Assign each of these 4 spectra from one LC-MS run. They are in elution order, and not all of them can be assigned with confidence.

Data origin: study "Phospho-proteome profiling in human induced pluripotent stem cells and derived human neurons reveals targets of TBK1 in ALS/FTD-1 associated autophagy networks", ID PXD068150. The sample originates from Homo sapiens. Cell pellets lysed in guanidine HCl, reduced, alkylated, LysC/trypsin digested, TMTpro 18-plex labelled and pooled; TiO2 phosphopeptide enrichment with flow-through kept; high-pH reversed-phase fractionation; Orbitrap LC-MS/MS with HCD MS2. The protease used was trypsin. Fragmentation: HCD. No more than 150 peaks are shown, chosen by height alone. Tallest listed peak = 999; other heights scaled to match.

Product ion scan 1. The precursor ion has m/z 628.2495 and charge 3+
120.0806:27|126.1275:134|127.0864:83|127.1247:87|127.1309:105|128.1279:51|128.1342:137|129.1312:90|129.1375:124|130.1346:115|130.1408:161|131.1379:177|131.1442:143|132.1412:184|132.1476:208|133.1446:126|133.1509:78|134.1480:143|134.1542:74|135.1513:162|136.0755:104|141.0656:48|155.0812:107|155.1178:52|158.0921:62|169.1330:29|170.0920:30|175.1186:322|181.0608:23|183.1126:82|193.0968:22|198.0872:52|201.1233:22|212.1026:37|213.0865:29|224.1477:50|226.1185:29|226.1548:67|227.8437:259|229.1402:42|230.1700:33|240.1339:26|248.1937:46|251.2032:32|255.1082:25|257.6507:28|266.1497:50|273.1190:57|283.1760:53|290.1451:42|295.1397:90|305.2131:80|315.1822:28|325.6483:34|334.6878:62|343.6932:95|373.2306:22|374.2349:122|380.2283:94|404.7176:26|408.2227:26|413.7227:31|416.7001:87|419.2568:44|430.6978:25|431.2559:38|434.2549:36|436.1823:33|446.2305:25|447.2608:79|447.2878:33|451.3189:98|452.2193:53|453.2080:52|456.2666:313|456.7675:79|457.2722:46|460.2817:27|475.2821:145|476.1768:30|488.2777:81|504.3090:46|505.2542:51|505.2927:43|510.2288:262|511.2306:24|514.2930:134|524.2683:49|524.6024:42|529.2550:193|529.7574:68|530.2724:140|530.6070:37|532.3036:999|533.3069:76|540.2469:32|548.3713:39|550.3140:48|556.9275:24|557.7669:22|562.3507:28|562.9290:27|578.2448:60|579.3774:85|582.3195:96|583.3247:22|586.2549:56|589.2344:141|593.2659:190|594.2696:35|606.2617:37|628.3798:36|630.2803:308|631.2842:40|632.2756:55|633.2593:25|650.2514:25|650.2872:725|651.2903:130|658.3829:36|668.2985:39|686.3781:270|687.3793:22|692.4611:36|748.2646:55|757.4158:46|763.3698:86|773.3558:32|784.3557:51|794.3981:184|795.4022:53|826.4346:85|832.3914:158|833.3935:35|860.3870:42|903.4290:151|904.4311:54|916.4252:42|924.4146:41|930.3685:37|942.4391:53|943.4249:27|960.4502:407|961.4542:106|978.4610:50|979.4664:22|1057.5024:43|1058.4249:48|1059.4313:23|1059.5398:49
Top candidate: (tmtpro)-S(ph)TGPGAS(ph)LGT(ph)GYDR (85%); alternatively (tmtpro)-ST(ph)GPGAS(ph)LGT(ph)GYDR (10%)
Intensity explained: 53%
Organism: Homo sapiens
Identified fragments for the leading candidate: tag reporter = 126.1275 | internal GP-CO = 127.0864 | tag reporter = 127.1247 | tag reporter = 127.1309 | tag reporter = 128.1279 | tag reporter = 128.1342 | tag reporter = 129.1312 | tag reporter = 129.1375 | tag reporter = 130.1346 | tag reporter = 130.1408 | tag reporter = 131.1379 | tag reporter = 131.1442 | tag reporter = 132.1412 | tag reporter = 132.1476 | tag reporter = 133.1446 | tag reporter = 133.1509 | tag reporter = 134.1480 | tag reporter = 134.1542 | tag reporter = 135.1513 | immonium Y = 136.0755 | internal GP = 155.0812 | y1-NH3 = 158.0921 | y1 = 175.1186 | internal GPG = 212.1026 | internal PGA = 226.1185 | y2-NH3 = 273.1190 | y2 = 290.1451 | whole tag = 305.2131 | y6-H3PO4++ = 325.6483 | y3-NH3 = 436.1823 | y3 = 453.2080 | b2-H3PO4 = 475.2821 | y4 = 510.2288 | y4 iso1 = 511.2306 | b3-H3PO4 = 532.3036 | b3-H3PO4 iso1 = 533.3069 | y11-H3PO4++ = 578.2448 | y5-H3PO4 = 593.2659 | y5-H3PO4 iso1 = 594.2696 | b3 = 630.2803 | b3 iso1 = 631.2842 | y6-H3PO4 = 650.2872 | y6-H3PO4 iso1 = 651.2903 | b5-H3PO4 = 686.3781 | b5-H3PO4 iso1 = 687.3793 | y6 = 748.2646 | b6-H3PO4 = 757.4158 | y7-H3PO4 = 763.3698 | b5 = 784.3557 | b7-H3PO4 = 924.4146 | y8-H3PO4 = 930.3685 | y10-H3PO4 = 1058.4249 | y10-H3PO4 iso1 = 1059.4313

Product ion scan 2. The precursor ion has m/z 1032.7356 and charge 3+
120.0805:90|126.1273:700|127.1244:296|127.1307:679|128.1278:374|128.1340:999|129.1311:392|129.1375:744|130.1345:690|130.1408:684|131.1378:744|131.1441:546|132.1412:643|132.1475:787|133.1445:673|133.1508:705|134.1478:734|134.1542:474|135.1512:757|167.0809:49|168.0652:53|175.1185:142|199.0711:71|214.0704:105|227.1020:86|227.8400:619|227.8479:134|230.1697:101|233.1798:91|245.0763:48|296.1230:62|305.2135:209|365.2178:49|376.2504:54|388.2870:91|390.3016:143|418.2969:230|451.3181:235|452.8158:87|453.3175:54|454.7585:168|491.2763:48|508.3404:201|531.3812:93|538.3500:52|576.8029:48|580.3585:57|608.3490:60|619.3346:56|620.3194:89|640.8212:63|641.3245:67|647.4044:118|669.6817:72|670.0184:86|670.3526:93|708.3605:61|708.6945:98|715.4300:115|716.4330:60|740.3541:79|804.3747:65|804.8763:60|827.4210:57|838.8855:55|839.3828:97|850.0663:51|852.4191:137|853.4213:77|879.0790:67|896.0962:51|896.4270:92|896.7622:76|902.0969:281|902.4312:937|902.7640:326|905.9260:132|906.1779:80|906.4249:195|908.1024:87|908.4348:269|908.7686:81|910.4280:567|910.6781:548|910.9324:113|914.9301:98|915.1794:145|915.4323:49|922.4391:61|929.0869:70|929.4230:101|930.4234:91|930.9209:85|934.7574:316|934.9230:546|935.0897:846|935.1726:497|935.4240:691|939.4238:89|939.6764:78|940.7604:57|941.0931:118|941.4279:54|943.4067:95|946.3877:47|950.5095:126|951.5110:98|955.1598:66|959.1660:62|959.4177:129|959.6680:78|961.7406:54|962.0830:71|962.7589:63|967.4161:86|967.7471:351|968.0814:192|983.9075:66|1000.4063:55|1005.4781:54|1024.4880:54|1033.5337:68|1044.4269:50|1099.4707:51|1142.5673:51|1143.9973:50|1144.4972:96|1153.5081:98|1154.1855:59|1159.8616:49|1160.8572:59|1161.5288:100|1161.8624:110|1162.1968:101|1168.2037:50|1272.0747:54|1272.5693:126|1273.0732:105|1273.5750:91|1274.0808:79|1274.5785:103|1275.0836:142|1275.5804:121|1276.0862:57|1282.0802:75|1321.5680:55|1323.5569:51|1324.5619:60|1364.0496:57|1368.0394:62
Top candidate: (tmtpro)-ILS(ph)DS(ph)EDS(ph)ES(ph)EEQDREDGK(tmtpro) (85%); alternatively none of these (15%)
Intensity explained: 46%
Organism: Homo sapiens
Identified fragments: tag reporter = 126.1273 | tag reporter = 127.1244 | tag reporter = 127.1307 | tag reporter = 128.1278 | tag reporter = 128.1340 | tag reporter = 129.1311 | tag reporter = 129.1375 | tag reporter = 130.1345 | tag reporter = 130.1408 | tag reporter = 131.1378 | tag reporter = 131.1441 | tag reporter = 132.1412 | tag reporter = 132.1475 | tag reporter = 133.1445 | tag reporter = 133.1508 | tag reporter = 134.1478 | tag reporter = 134.1542 | tag reporter = 135.1512 | whole tag = 305.2135 | a1 = 390.3016 | b1 = 418.2969 | y1 = 451.3181 | y5++ = 454.7585 | y2 = 508.3404 | b2 = 531.3812 | y8++ = 640.8212 | y8++ iso1 = 641.3245 | b4-H3PO4 = 715.4300 | b4-H3PO4 iso1 = 716.4330 | y11-H3PO4++ = 804.3747 | y11-H3PO4++ iso1 = 804.8763

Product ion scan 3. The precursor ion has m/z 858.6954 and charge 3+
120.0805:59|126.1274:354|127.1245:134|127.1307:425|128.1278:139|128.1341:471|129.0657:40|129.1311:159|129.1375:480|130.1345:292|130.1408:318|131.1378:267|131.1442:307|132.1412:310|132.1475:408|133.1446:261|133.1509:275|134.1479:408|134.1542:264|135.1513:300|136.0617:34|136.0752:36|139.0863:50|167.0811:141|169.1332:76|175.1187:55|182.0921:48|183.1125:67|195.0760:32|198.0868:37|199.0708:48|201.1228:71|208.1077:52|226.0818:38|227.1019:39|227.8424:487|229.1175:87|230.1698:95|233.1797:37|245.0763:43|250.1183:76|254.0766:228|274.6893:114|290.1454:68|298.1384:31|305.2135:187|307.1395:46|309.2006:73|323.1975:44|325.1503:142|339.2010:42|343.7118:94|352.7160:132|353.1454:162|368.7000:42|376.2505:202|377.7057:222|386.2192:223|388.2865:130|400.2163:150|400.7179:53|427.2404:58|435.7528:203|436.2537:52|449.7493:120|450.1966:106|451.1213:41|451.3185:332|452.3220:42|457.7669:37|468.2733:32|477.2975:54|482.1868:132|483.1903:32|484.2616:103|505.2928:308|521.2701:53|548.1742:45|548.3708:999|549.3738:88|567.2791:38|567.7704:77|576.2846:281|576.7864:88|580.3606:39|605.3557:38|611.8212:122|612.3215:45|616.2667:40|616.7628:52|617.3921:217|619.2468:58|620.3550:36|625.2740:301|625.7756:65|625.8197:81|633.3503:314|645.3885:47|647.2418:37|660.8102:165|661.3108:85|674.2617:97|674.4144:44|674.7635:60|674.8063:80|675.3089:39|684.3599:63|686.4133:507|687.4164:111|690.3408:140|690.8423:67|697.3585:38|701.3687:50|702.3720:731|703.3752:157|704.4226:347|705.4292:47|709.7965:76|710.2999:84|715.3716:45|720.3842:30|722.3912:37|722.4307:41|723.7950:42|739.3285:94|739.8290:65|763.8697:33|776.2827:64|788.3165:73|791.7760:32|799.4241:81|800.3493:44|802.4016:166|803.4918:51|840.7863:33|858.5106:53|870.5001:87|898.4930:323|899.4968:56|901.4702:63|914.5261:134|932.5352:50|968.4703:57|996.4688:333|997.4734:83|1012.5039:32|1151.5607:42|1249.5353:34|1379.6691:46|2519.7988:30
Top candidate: (tmtpro)-AEQS(ph)PVS(ph)S(ph)DVEVSS(ph)PK(tmtpro) (99%)
Intensity explained: 58%
Organism: Homo sapiens
Identified fragments: tag reporter = 126.1274 | tag reporter = 127.1245 | tag reporter = 127.1307 | tag reporter = 128.1278 | tag reporter = 128.1341 | tag reporter = 129.1311 | tag reporter = 129.1375 | tag reporter = 130.1345 | tag reporter = 130.1408 | tag reporter = 131.1378 | tag reporter = 131.1442 | tag reporter = 132.1412 | tag reporter = 132.1475 | tag reporter = 133.1446 | tag reporter = 133.1509 | tag reporter = 134.1479 | tag reporter = 134.1542 | tag reporter = 135.1513 | internal VE-CO = 201.1228 | internal VE = 229.1175 | y2++ = 274.6893 | whole tag = 305.2135 | y3-H3PO4++ = 309.2006 | y4-H3PO4++ = 352.7160 | b1 = 376.2505 | y1 = 451.3185 | y1 iso1 = 452.3220 | a2 = 477.2975 | b2 = 505.2928 | y2 = 548.3708 | y2 iso1 = 549.3738 | a3 = 605.3557 | y3-H3PO4 = 617.3921 | b3 = 633.3503 | y3-H2O = 697.3585 | b4-H3PO4 = 702.3720 | b4-H3PO4 iso1 = 703.3752 | y4-H3PO4 = 704.4226 | y4-H3PO4 iso1 = 705.4292 | y3 = 715.3716 | b5-H3PO4 = 799.4241 | b4 = 800.3493 | y4 = 802.4016 | y5-H3PO4 = 803.4918 | b6-H3PO4 = 898.4930 | b6-H3PO4 iso1 = 899.4968 | y5 = 901.4702 | y6-H3PO4 = 932.5352 | a6 = 968.4703 | b6 = 996.4688 | b6 iso1 = 997.4734 | y6-H2O = 1012.5039

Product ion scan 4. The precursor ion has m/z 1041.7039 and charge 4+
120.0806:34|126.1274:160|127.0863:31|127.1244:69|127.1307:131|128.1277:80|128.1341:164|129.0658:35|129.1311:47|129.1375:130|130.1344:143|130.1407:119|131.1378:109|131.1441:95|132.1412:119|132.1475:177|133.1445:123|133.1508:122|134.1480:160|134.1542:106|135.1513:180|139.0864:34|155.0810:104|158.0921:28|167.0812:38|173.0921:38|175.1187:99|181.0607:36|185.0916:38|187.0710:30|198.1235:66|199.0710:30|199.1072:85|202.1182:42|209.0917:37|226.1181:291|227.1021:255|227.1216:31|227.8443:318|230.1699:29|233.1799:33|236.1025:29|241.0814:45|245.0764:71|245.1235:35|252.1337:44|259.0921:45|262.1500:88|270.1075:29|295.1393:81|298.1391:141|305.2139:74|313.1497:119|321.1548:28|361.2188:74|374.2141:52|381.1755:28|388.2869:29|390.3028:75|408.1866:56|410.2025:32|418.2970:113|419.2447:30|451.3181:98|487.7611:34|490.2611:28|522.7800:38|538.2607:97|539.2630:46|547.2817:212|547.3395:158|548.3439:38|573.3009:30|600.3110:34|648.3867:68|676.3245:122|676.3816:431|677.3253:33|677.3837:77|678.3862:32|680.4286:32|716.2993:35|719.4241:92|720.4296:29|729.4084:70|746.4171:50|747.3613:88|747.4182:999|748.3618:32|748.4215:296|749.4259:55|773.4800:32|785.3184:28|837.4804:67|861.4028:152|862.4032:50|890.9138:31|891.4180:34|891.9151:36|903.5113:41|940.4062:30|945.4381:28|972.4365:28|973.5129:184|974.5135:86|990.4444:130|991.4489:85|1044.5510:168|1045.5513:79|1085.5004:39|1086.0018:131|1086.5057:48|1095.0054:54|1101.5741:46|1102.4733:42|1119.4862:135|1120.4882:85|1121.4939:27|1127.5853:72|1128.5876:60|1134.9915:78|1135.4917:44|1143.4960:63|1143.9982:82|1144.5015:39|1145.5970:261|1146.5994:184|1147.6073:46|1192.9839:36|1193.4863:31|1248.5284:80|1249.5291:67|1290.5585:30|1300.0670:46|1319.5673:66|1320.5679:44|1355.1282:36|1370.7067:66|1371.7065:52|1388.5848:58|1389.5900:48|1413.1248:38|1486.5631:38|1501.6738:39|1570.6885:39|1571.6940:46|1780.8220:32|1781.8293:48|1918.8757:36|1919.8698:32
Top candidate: (tmtpro)-IEEAPEATPQPS(ph)QPGPSS(ph)PISLS(ph)AEEENAEGEVSR (35%); alternatively (tmtpro)-IEEAPEATPQPSQPGPS(ph)S(ph)PISLS(ph)AEEENAEGEVSR (25%); alternatively (tmtpro)-IEEAPEATPQPSQPGPSS(ph)PIS(ph)LS(ph)AEEENAEGEVSR (15%); alternatively (tmtpro)-IEEAPEATPQPS(ph)QPGPS(ph)SPISLS(ph)AEEENAEGEVSR (10%)
Organism: Homo sapiens
Identified fragments for the leading candidate: tag reporter = 126.1274 | internal PG-CO = 127.0863 | tag reporter = 127.1244 | tag reporter = 127.1307 | tag reporter = 128.1277 | tag reporter = 128.1341 | tag reporter = 129.1311 | tag reporter = 129.1375 | tag reporter = 130.1344 | tag reporter = 130.1407 | tag reporter = 131.1378 | tag reporter = 131.1441 | tag reporter = 132.1412 | tag reporter = 132.1475 | tag reporter = 133.1445 | tag reporter = 133.1508 | tag reporter = 134.1480 | tag reporter = 134.1542 | tag reporter = 135.1513 | internal PG = 155.0810 | y1-NH3 = 158.0921 | internal PS-H2O = 167.0812 | internal AT = 173.0921 | y1 = 175.1187 | internal PS = 185.0916 | internal EG = 187.0710 | internal PQ-CO = 198.1235 | internal TP = 199.1072 | internal PE-H2O = 209.0917 | internal PQ = 226.1181 | internal PE = 227.1021 | internal PQ iso1 = 227.1216 | internal EE-H2O = 241.0814 | y2-NH3 = 245.1235 | internal PGP = 252.1337 | internal EE = 259.0921 | y2 = 262.1500 | internal EAP = 298.1391 | whole tag = 305.2139 | y3 = 361.2188 | a1 = 390.3028 | b1 = 418.2970 | y4 = 490.2611 | y5 = 547.2817 | b2 = 547.3395 | b2 iso1 = 548.3439 | a3 = 648.3867 | y6 = 676.3245 | b3 = 676.3816 | y6 iso1 = 677.3253 | b3 iso1 = 677.3837 | b3 iso2 = 678.3862 | a4 = 719.4241 | a4 iso1 = 720.4296 | b4-H2O = 729.4084 | y7 = 747.3613 | b4 = 747.4182 | y7 iso1 = 748.3618 | b4 iso1 = 748.4215 | b4 iso2 = 749.4259 | y8 = 861.4028 | y8 iso1 = 862.4032 | y9-H2O = 972.4365 | b6 = 973.5129 | b6 iso1 = 974.5135 | y9 = 990.4444 | y9 iso1 = 991.4489 | b7 = 1044.5510 | b7 iso1 = 1045.5513 | y10 = 1119.4862 | y10 iso1 = 1120.4882 | y10 iso2 = 1121.4939 | b8-H2O = 1127.5853 | b8-H2O iso1 = 1128.5876 | b8 = 1145.5970 | b8 iso1 = 1146.5994 | b8 iso2 = 1147.6073 | y22-NH3++ = 1192.9839 | y22-NH3++ iso1 = 1193.4863 | y11 = 1248.5284 | y11 iso1 = 1249.5291 | y12 = 1319.5673 | y12 iso1 = 1320.5679 | b10 = 1370.7067 | b10 iso1 = 1371.7065 | y13-H3PO4 = 1388.5848 | y13-H3PO4 iso1 = 1389.5900 | y13 = 1486.5631 | y14-H3PO4 = 1501.6738